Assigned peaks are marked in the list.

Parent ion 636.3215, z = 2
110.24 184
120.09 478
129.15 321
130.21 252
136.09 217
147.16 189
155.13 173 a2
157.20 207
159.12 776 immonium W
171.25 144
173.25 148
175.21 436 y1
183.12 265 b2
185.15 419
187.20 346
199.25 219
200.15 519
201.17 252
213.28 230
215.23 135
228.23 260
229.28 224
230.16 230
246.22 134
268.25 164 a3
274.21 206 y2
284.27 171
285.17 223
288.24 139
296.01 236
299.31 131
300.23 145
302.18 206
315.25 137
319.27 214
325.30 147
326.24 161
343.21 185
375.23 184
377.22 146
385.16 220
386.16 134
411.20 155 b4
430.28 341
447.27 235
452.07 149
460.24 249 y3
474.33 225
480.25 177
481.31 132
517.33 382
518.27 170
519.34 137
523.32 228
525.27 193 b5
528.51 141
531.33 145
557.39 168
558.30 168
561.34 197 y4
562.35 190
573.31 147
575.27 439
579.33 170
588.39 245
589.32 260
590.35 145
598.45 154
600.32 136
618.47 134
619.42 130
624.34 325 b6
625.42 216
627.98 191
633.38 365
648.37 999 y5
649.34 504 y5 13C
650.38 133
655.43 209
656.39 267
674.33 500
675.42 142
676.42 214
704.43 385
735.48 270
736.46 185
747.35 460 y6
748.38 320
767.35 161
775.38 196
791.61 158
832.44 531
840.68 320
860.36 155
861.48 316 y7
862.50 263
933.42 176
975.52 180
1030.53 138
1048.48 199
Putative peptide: (pyro)-QALDNVSTWVR, probability 99%
Monoisotopic mass: 1270.6306 Da; Error: -1.7 ppm; Explained intensity: 22%; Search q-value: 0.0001; Order not fixed by the main ion series: Q1-A2, L3-D4

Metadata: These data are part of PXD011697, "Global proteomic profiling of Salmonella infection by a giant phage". The specimen is from Salmonella phage SPN3US. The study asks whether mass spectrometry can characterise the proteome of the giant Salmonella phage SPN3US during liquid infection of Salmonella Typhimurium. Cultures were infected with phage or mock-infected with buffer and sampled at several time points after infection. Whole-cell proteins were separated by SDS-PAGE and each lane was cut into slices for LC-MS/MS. The sample: material: cells; medium: M9CA medium with glucose. The peptides result from digestion with trypsin. MS/MS acquired on Orbitrap Fusion Lumos. Low-resolution MS/MS; allow 0.5 m/z on fragment masses.